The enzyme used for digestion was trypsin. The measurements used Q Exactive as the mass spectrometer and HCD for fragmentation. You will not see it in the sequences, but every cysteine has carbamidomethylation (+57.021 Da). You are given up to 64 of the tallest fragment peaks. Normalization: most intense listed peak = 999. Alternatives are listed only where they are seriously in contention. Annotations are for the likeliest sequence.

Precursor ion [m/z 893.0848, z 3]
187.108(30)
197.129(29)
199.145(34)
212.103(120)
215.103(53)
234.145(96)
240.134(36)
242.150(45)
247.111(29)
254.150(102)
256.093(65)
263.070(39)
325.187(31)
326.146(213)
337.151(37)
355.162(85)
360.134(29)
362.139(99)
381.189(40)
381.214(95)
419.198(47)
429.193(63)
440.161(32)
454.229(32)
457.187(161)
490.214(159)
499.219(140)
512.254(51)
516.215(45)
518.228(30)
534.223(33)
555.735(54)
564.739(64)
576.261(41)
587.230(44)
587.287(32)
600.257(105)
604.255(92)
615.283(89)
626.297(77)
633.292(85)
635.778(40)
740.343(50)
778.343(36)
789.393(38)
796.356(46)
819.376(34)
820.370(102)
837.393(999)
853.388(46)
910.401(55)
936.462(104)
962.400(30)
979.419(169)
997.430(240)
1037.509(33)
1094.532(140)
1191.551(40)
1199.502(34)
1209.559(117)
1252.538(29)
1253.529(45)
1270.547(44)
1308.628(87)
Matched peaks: y7 = 837.39, b9 = 997.43, int(PNN) = 326.15, b9-H2O = 979.42, int(PNNM) = 457.19, y10 = 1094.53, int(PN) = 212.10, y11 = 1209.56, y8 = 936.46, y7-NH3 = 820.37, b3-H2O = 254.15, int(VM[+15.9949]D) = 362.14, y2 = 234.15, y3 = 381.21, int(PNNMF) = 604.26, b6-H2O = 615.28, y12 = 1308.63, b6 = 633.29, y5 = 626.30, b8 = 910.40, int(DV) = 215.10, y4 = 512.25, y6 = 740.34, b4 = 419.20, b7 = 796.36, int(AAV) = 242.15, b5-H2O = 516.22, b12-NH3 = 1253.53, b12 = 1270.55, y11-H2O = 1191.55, int(M[+15.9949]D) = 263.07, b7-H2O = 778.34, y7-H2O = 819.38, b11 = 1199.50, int(VV) = 199.15, b5 = 534.22, y9 = 1037.51, int(DV-CO) = 187.11, b12-H2O = 1252.54, int(NNM) = 360.13, int(VP) = 197.13, int(VM[+15.9949]) = 247.11
ID: ATVM[+15.9949]DVYNSMAAVVDGTVPNNMFSK
How sure: confident
Modifications: oxidation on M4
Mass error: +3.4 ppm
Share of listed intensity explained: 77%
Cleavages seen: 19 of 24
Order taken from the database: A1-M4, M10-A11, S24-K25